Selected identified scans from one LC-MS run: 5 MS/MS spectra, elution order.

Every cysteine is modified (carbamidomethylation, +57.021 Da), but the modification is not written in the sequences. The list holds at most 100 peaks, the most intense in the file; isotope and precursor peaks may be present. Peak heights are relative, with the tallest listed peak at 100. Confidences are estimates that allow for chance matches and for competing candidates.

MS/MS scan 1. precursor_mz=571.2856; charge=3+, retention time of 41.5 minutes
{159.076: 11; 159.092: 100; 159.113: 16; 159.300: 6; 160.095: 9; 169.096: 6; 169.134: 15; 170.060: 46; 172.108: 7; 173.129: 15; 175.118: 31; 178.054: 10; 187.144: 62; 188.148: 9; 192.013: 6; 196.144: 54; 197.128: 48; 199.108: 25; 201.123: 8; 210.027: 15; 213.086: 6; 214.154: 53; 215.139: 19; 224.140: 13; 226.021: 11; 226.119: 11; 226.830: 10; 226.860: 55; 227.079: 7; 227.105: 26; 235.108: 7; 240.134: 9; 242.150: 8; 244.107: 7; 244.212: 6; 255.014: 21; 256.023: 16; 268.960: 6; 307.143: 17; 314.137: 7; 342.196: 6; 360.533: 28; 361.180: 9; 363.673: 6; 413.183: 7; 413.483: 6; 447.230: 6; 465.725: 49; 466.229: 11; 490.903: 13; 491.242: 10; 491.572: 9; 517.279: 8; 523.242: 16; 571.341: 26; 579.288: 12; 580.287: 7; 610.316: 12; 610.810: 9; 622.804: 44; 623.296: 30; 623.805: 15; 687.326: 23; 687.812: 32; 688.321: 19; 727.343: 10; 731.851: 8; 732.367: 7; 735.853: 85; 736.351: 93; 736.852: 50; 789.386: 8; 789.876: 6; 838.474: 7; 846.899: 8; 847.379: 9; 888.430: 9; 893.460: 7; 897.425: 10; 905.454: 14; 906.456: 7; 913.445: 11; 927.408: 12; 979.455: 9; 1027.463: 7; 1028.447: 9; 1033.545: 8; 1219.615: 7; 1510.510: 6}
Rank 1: QLPESLNSYYRGER 0.99
Precursor error: +1.4 ppm; Bonds covered: 8 of 13
Peaks accounted for:
175.118	y(1)+
214.154	a(2)+
224.140	b(2)-H2O+
242.150	b(2)+
314.137	internal-PES
361.180	y(3)+
465.725	y(7)++
466.229	y(7)++ iso1
490.903	y(12)+++
491.242	y(12)+++ iso1
491.572	y(12)+++ iso2
517.279	y(4)+
579.288	y(9)++
622.804	y(10)++
687.326	y(11)++
727.343	y(12)-NH3++
735.853	y(12)++
736.351	y(12)++ iso1
736.852	y(12)++ iso2
1027.463	y(8)-NH3+

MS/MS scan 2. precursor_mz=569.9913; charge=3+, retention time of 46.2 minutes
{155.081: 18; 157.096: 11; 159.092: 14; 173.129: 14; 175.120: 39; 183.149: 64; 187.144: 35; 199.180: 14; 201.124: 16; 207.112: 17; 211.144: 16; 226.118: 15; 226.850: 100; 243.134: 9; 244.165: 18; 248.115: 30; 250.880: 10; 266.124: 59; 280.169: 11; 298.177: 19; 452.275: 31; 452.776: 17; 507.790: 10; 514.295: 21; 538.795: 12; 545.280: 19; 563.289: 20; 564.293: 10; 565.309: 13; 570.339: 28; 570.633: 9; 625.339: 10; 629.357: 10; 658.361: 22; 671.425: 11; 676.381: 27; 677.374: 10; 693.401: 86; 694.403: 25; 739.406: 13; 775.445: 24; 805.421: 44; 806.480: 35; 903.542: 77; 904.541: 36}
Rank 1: GAHPLSIEPIGVRFSK 0.90
Precursor error: +3.1 ppm; Bonds covered: 6 of 15
Peaks accounted for:
157.096	internal-GV
173.129	internal-LS-CO
183.149	internal-PL-CO
201.124	internal-LS
211.144	internal-PL
243.134	internal-IE
248.115	b(3)-H2O+
266.124	b(3)+
298.177	internal-PLS
452.275	y(8)++
452.776	y(8)++ iso1
507.790	y(9)-H2O++
545.280	b(6)-H2O+
563.289	b(6)+
564.293	b(6)+ iso1
658.361	b(7)-H2O+
676.381	b(7)+
693.401	y(6)+
694.403	y(6)+ iso1
805.421	b(8)+
806.480	y(7)+
903.542	y(8)+
904.541	y(8)+ iso1

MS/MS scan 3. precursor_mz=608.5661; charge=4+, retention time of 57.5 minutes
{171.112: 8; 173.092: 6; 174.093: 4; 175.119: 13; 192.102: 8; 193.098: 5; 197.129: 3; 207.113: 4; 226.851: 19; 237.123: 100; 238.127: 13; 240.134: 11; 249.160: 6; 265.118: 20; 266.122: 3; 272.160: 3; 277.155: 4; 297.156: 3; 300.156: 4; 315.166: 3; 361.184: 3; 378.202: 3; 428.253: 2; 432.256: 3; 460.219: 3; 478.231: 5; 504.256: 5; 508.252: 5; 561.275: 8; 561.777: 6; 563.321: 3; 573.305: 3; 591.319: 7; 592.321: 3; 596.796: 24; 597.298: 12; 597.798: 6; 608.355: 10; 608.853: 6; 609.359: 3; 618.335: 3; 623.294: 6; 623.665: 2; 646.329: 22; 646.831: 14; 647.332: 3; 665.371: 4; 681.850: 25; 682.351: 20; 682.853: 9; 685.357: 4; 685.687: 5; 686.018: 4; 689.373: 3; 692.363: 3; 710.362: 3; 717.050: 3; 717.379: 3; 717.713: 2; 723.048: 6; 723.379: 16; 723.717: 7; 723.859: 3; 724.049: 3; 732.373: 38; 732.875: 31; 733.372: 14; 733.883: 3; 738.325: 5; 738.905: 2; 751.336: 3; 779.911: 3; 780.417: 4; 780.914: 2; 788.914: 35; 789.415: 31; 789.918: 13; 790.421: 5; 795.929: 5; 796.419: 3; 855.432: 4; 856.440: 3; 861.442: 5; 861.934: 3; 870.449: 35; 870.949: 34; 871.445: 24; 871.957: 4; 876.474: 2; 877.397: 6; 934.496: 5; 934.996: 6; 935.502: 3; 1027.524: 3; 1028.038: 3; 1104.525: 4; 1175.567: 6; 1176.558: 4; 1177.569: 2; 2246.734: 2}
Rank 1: TYLGEKYLTAVANLRQCSTSR 0.99
Precursor error: +1.1 ppm; Bonds covered: 13 of 20
Peaks accounted for:
171.112	internal-LG
173.092	internal-TA
175.119	y(1)+
237.123	a(2)+
238.127	a(2)+ iso1
249.160	internal-YL-CO
265.118	b(2)+
266.122	b(2)+ iso1
272.160	internal-TAV
277.155	internal-YL
297.156	internal-GEK-H2O
300.156	internal-LGE
315.166	internal-GEK
378.202	b(3)+
428.253	internal-LGEK
478.231	internal-GEKY
504.256	y(8)++
561.275	y(9)++
561.777	y(9)++ iso1
596.796	y(10)++
597.298	y(10)++ iso1
597.798	y(10)++ iso2
646.329	y(11)++
646.831	y(11)++ iso1
647.332	y(11)++ iso2
681.850	y(12)++
682.351	y(12)++ iso1
682.853	y(12)++ iso2
685.357	y(18)+++
685.687	y(18)+++ iso1
686.018	y(18)+++ iso2
692.363	b(6)+
723.048	y(19)+++
723.379	y(13)-H2O++
723.859	y(13)-NH3++
732.373	y(13)++
732.875	y(13)++ iso1
733.372	y(13)++ iso2
738.325	y(6)+
779.911	y(14)-H2O++
780.417	y(14)-H2O++ iso1
780.914	y(14)-H2O++ iso2
788.914	y(14)++
789.415	y(14)++ iso1
789.918	y(14)++ iso2
790.421	y(14)++ iso3
855.432	b(7)+
856.440	b(7)+ iso1
861.442	y(15)-H2O++
870.449	y(15)++
870.949	y(15)++ iso1
871.445	y(15)++ iso2
877.397	y(7)-NH3+
934.496	y(16)++
934.996	y(16)++ iso1
935.502	y(16)++ iso2
1027.524	y(18)++
1104.525	y(9)-NH3+
1175.567	y(10)-NH3+

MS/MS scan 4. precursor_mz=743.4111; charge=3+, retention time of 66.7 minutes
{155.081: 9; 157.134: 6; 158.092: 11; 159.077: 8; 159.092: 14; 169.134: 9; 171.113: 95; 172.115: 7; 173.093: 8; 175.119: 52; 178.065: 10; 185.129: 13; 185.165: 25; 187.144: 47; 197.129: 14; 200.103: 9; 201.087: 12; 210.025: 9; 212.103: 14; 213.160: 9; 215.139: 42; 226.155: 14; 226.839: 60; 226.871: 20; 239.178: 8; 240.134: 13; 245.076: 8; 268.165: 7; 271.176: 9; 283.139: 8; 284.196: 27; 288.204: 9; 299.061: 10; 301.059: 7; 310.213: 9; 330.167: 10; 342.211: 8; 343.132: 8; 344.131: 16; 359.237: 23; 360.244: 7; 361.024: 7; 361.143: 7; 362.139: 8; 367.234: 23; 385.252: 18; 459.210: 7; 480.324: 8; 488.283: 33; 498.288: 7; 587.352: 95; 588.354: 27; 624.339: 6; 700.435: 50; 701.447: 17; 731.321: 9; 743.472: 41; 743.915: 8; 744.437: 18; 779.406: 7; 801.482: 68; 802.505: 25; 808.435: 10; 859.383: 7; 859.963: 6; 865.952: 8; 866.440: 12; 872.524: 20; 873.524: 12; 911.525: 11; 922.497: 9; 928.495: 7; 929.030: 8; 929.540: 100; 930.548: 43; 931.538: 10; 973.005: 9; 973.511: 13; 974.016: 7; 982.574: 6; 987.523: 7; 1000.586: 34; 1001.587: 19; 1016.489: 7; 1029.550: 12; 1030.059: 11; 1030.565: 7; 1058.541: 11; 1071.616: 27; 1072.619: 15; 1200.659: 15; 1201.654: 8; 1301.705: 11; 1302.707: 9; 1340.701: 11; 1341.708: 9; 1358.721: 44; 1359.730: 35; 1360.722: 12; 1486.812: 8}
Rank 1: AVLTIDEKGTEAAGATIVEAIR 0.99
Precursor error: +2.5 ppm; Bonds covered: 20 of 21
Peaks accounted for:
155.081	internal-AT-H2O
157.134	internal-AI-CO
158.092	y(1)-NH3+
159.077	internal-GT
171.113	b(2)+
172.115	b(2)+ iso1
173.093	internal-AT
175.119	y(1)+
185.129	internal-AI
185.165	internal-VL-CO
187.144	internal-LT-CO
197.129	internal-LT-H2O
200.103	internal-AAG
201.087	internal-EA
213.160	internal-VL
215.139	internal-LT
245.076	internal-DE
271.176	y(2)-NH3+
284.196	b(3)+
288.204	y(2)+
330.167	internal-TID
342.211	y(3)-NH3+
359.237	y(3)+
367.234	b(4)-H2O+
459.210	internal-TIDE
480.324	b(5)-H2O+
488.283	y(4)+
587.352	y(5)+
588.354	y(5)+ iso1
700.435	y(6)+
801.482	y(7)+
808.435	y(16)++
865.952	y(17)++
872.524	y(8)+
873.524	y(8)+ iso1
911.525	y(9)-H2O+
922.497	y(18)++
929.540	y(9)+
930.548	y(9)+ iso1
973.005	y(19)++
973.511	y(19)++ iso1
974.016	y(19)++ iso2
982.574	y(10)-H2O+
1000.586	y(10)+
1001.587	y(10)+ iso1
1029.550	y(20)++
1030.059	y(20)++ iso1
1030.565	y(20)++ iso2
1071.616	y(11)+
1072.619	y(11)+ iso1
1200.659	y(12)+
1201.654	y(12)+ iso1
1301.705	y(13)+
1302.707	y(13)+ iso1
1340.701	y(14)-H2O+
1341.708	y(14)-H2O+ iso1
1358.721	y(14)+
1359.730	y(14)+ iso1
1360.722	y(14)+ iso2
1486.812	y(15)+

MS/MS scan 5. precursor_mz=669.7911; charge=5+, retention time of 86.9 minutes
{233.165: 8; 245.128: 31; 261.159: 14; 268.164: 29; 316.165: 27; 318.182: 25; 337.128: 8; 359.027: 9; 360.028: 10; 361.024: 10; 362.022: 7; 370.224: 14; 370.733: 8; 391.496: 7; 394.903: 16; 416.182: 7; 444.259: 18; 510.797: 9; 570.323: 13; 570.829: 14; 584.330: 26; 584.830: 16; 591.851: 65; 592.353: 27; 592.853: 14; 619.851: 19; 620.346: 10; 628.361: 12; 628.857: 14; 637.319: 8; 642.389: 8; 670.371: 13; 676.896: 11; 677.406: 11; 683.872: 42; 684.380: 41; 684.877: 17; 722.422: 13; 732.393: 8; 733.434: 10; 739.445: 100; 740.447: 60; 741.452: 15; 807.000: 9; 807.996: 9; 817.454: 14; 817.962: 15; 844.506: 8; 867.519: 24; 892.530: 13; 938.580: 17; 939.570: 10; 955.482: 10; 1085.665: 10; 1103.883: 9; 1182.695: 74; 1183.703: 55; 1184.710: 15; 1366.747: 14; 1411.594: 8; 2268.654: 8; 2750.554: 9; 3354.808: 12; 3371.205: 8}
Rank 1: VLGKHVSLEGFAQPVAVFLGIPFAKPPLGSLR 0.90
Precursor error: +0.6 ppm; Bonds covered: 13 of 31
Peaks accounted for:
233.165	internal-FL-CO
245.128	internal-PF
261.159	internal-FL
268.164	internal-PVA
316.165	internal-PFA
318.182	internal-AVF
370.224	y(7)++
394.903	y(11)+++
444.259	internal-PFAK
510.797	b(10)++
584.330	b(11)++
584.830	b(11)++ iso1
591.851	y(11)++
592.353	y(11)++ iso1
592.853	y(11)++ iso2
619.851	b(12)++
620.346	b(12)++ iso1
642.389	y(6)+
676.896	y(13)++
683.872	b(13)++
722.422	y(7)-NH3+
732.393	b(14)++
733.434	y(14)++
739.445	y(7)+
740.447	y(7)+ iso1
741.452	y(7)+ iso2
817.454	b(16)++
817.962	b(16)++ iso1
938.580	y(9)+
1085.665	y(10)+
1182.695	y(11)+
1183.703	y(11)+ iso1
1184.710	y(11)+ iso2
1366.747	b(13)+

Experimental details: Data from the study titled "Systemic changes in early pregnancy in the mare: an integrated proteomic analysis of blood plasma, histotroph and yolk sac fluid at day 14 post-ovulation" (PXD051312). Taxonomy: Equus caballus. Experimental condition: health: non-pregnant; time: day 14 post-ovulation. Enzyme used for proteolysis: trypsin. Which fragmentation method? HCD.